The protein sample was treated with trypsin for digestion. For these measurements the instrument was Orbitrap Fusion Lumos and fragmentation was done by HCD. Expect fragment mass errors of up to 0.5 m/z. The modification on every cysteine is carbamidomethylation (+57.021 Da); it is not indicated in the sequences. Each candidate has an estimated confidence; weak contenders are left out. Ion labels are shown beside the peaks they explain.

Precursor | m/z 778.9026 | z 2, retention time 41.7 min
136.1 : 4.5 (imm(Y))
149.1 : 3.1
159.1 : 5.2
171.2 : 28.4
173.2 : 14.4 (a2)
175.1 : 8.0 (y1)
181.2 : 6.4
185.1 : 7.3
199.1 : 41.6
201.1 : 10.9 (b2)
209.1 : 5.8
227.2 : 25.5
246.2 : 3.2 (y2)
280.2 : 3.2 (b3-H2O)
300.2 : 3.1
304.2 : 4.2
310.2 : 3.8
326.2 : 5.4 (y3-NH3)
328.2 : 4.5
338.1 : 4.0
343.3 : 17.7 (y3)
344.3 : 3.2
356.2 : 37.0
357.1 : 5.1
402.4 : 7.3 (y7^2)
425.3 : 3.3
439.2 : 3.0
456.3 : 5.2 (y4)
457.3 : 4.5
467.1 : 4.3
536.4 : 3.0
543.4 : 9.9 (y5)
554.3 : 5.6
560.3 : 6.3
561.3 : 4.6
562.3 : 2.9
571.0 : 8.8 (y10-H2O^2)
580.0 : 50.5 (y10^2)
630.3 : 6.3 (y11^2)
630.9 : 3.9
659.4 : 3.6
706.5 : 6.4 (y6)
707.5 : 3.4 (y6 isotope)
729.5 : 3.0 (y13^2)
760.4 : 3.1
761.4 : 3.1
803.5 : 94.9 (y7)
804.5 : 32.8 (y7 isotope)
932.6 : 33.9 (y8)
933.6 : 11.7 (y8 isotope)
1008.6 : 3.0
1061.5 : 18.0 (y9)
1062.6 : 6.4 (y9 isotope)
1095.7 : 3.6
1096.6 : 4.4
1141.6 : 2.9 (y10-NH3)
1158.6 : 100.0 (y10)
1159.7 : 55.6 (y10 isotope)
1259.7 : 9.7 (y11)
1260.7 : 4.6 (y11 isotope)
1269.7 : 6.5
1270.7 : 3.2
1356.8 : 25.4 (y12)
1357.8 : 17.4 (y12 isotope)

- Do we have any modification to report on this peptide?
  No reportable modification.

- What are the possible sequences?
  1. VTPTPEEPYSLPAR (99%)

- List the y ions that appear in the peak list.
  y1, y2, y3, y4, y5, y6, y7, y8, y9, y10, y11, y12 and y13.